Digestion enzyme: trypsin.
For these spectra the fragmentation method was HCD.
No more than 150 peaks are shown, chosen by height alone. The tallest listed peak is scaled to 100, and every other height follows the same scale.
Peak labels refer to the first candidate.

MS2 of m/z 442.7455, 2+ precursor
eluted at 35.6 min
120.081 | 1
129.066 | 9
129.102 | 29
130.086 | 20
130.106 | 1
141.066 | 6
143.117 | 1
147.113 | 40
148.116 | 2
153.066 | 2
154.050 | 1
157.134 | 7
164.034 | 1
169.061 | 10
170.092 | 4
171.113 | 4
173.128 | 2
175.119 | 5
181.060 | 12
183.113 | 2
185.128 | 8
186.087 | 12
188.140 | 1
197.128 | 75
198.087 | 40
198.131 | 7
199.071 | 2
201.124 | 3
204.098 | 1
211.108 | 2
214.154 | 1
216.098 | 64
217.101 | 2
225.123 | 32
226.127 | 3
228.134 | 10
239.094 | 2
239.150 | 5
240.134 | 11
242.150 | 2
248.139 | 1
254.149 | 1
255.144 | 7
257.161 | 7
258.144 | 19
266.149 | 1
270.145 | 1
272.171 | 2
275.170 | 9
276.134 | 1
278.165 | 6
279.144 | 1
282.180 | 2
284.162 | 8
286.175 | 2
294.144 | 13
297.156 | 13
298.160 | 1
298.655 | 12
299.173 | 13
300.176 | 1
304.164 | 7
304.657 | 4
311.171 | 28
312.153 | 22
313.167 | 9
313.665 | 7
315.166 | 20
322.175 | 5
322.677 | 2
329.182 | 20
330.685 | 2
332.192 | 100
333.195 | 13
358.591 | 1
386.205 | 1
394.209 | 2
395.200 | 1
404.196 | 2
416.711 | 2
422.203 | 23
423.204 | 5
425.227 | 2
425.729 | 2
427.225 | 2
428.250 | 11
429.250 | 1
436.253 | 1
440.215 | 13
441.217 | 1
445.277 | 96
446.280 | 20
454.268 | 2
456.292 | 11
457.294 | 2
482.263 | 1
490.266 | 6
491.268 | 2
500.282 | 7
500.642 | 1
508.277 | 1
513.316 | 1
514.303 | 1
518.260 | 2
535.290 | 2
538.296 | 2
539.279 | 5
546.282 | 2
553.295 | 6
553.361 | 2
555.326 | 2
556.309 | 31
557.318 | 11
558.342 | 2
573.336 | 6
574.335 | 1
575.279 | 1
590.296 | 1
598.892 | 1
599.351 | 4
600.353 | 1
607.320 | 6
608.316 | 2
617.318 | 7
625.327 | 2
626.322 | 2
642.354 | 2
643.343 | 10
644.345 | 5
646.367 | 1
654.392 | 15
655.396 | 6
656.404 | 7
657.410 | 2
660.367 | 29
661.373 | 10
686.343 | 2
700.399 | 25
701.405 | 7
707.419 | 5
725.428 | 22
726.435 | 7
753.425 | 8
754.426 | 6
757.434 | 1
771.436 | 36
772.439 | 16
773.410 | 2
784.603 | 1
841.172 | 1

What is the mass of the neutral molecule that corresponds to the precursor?
Neutral mass = 2 × (m/z − 1.00728) = 883.476 Da.

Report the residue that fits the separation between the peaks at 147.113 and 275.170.
The step is 128.057; glutamine (Q) has residue mass 128.059 and matches it.

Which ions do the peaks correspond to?
y1 147.11; y2 275.17; y3 332.19; y4 445.28; y5 573.34; y6 660.37; y6^2+ 330.69; b2 225.12; b3 312.15; b4 440.22; b5 553.30; y1-H2O 129.10; y1-NH3 130.09; y2-H2O 257.16; y2-NH3 258.14; y3-NH3 315.17; y4-NH3 428.25; y5-NH3 556.31; y6-H2O 642.35; y6-NH3 643.34; y6-NH3^2+ 322.18; b3-H2O 294.14; b4-H2O 422.20; b5-H2O 535.29; a2 197.13; a3 284.16; int LG-CO 143.12; int LG 171.11; int LS-CO 173.13; int LS-H2O 183.11; int GQ 186.09; int SQ-H2O 198.09; int LS 201.12; int QL-CO 214.15; int SQ 216.10; int QL 242.15; int QLG 299.17; int LSQ-H2O 311.17; int LSQ 329.18; int SQLG 386.21; y1-H2O isotope 130.11; y1 isotope 148.12; a2 isotope 198.13; int SQ isotope 217.10; b2 isotope 226.13; int QLG isotope 300.18; y6-NH3^2+ isotope 322.68; y3 isotope 333.20; b4-H2O isotope 423.20; y4-NH3 isotope 429.25; b4 isotope 441.22; y4 isotope 446.28; y5 isotope 574.34; y6-NH3 isotope 644.35; y6 isotope 661.37

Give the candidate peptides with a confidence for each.
[Gln->pyro-Glu]-QLSQLGQK
Confidence: 99%
Lower-ranked matches: none found

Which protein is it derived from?
Sec1 family domain-containing protein 1 (SCFD1, Q8WVM8), residues 635 to 642.

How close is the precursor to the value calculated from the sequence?
The calculated value is m/z 442.7454, and the resulting error is +0.1 ppm.

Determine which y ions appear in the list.
y1, y2, y3, y4, y5 and y6.

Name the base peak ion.
That's y3 at m/z 332.192, in other words the last 3 residues (GQK), charge 1+.